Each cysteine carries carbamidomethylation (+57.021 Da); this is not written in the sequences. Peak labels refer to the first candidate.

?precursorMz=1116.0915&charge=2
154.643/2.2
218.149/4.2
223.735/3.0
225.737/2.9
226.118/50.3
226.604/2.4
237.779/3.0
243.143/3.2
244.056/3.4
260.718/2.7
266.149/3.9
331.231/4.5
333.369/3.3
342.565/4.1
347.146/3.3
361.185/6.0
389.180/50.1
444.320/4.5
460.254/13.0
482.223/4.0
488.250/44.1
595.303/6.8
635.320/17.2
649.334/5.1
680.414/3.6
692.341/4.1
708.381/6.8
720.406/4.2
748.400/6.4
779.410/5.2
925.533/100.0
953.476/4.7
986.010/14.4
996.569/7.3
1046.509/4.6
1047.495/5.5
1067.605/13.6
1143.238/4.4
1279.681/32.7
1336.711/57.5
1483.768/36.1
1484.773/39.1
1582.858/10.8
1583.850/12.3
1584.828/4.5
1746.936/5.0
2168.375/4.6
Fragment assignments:
mz,ion
925.53,y9
1336.71,y14
226.12,internal PQ
389.18,internal PQY
488.25,internal PQYV
1484.77,y15 M+1
1483.77,y15
1279.68,y13
635.32,internal PQYVF
986.01,y19^2+
1067.61,y11
1583.85,y16 M+1
1582.86,y16
996.57,y10
595.30,internal PPASEI
748.40,b6
649.33,b5
444.32,y4
331.23,y3
720.41,a6
218.15,y2
692.34,internal PQYVFG
482.22,internal PPASE
266.15,internal APP
What it could be:
1. FLPQYVFGPDAAPPASEILAK (0.99)
Theoretical neutral mass: 2230.1674 Da | Precursor mass error: +0.5 ppm | Explained intensity: 84% | Bond coverage: 11 of 20 | Measured neutral mass: 2230.168 Da | Order not shown by the fragments: F1-L2, P3-Y5, P9-D10, P13-E17, A20-K21

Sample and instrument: Sampled organism(s): Homo sapiens. Conditions of this sample: strain: K562; treatment: none (nuclear proteome); extract: nuclear extract, FASP digest; method: label-free, SAX fractionation; fraction: SAX pH 4. Fragmentation by HCD.